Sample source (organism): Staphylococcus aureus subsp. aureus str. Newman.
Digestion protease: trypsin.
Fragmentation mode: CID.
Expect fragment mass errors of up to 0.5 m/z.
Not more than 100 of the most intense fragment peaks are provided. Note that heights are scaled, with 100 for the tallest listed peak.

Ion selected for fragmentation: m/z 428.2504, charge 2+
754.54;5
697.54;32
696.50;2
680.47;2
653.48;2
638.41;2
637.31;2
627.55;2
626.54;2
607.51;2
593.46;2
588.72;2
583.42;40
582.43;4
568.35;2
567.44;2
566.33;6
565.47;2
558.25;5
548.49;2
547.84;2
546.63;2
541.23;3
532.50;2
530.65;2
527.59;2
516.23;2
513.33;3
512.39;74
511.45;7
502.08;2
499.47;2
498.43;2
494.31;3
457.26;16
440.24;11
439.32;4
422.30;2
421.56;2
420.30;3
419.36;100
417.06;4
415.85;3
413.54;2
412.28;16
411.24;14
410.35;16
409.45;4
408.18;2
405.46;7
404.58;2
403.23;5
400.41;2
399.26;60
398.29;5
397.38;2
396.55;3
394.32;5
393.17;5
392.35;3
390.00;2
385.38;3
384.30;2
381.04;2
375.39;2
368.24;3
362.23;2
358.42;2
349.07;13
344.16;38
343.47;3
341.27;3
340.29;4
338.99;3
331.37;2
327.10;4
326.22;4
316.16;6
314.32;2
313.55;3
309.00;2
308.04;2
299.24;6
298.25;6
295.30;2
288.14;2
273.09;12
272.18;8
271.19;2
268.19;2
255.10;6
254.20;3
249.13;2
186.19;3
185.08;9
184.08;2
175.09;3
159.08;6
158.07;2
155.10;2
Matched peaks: 185.08 = y1+ +R[Label:13C(6)15N(4)], 298.25 = y2+ +L, 399.26 = y3+ +T, 512.39 = y4+ +I, 583.42 = y5+ +A, 697.54 = y6+ +N, 349.07 = y6++, 754.54 = y7+ +G, 159.08 = b2+ +TG, 273.09 = b3+ +N, 344.16 = b4+ +A, 457.26 = b5+ +I, 558.25 = b6+ +T, 494.31 = y4-H2O+, 566.33 = y5-NH3+, 680.47 = y6-NH3+, 255.10 = b3-H2O+, 326.22 = b4-H2O+, 439.32 = b5-H2O+, 440.24 = b5-NH3+, 419.36 = parent-H2O++, 400.41 = y3+ isotope, 513.33 = y4+ isotope, 567.44 = y5-NH3+ isotope
Ranking:
1) TGNAITLR[Label:13C(6)15N(4)], probability 0.99
Modified residues: a heavy SILAC label on R8; Monoisotopic mass: 854.4849 Da; Precursor mass error: +1.5 ppm; Matched intensity: 65%; Cleavages seen: 7 of 7; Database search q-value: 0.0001; Protein match: Arginine--tRNA ligase (argS, A6QER9); Organism: Staphylococcus aureus; Residues the ladder does not order: none